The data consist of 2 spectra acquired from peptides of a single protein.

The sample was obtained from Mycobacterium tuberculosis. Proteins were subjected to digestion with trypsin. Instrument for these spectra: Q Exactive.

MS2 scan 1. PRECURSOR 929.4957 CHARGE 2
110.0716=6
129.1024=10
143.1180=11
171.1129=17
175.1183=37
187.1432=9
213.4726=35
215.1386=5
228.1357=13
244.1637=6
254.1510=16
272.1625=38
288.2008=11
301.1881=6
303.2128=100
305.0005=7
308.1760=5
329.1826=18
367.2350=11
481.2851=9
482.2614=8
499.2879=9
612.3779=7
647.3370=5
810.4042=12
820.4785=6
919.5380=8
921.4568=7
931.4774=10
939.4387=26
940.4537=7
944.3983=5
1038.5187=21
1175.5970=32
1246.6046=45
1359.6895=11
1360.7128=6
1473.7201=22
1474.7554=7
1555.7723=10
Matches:
1) GITINIAHVEYQTDKR, probability 99%
Peak annotations: 110.0716 immonium H, 143.1180 a2, 171.1129 b2, 175.1183 y1, 187.1432 internal IT-CO, 215.1386 internal IT, 228.1357 internal IN, 244.1637 a3, 254.1510 b3-H2O, 272.1625 b3, 303.2128 y2, 329.1826 internal TIN, 367.2350 b4-H2O, 481.2851 b5-H2O, 482.2614 b5-NH3, 499.2879 b5, 612.3779 b6, 647.3370 y5, 810.4042 y6, 820.4785 b8, 919.5380 b9, 921.4568 y7-H2O, 939.4387 y7, 1038.5187 y8, 1175.5970 y9, 1246.6046 y10, 1359.6895 y11, 1473.7201 y12, 1555.7723 b14

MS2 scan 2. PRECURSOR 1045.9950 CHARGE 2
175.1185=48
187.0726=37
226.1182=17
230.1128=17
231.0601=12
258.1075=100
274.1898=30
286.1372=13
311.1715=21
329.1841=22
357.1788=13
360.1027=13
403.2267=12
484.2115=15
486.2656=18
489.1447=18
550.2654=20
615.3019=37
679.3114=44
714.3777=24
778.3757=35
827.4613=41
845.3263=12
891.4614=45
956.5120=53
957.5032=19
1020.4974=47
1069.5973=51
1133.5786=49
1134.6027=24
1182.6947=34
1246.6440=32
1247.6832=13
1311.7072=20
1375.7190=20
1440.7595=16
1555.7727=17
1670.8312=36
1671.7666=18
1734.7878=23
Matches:
1) ADAVDDEELLELVEM[Oxidation]EVR, probability 99%
Peak annotations: 175.1185 y1, 187.0726 b2, 230.1128 a3, 231.0601 internal DD, 258.1075 b3, 274.1898 y2, 286.1372 internal DAV, 329.1841 a4, 357.1788 b4, 360.1027 internal DDE, 403.2267 y3, 486.2656 y4-CH4SO, 489.1447 internal DDEE, 550.2654 y4, 679.3114 y5, 714.3777 y6-CH4SO, 778.3757 y6, 827.4613 y7-CH4SO, 845.3263 b8, 891.4614 y7, 1020.4974 y8, 1133.5786 y9, 1311.7072 y11-CH4SO, 1375.7190 y11, 1440.7595 y12-CH4SO, 1734.7878 y14

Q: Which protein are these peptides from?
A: Elongation factor Tu (tuf, P9WNN1).

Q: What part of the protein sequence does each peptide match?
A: GITINIAHVEYQTDKR (62-77), ADAVDDEELLELVEMEVR (140-157).

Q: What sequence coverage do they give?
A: 34 of 396 residues covered (9%).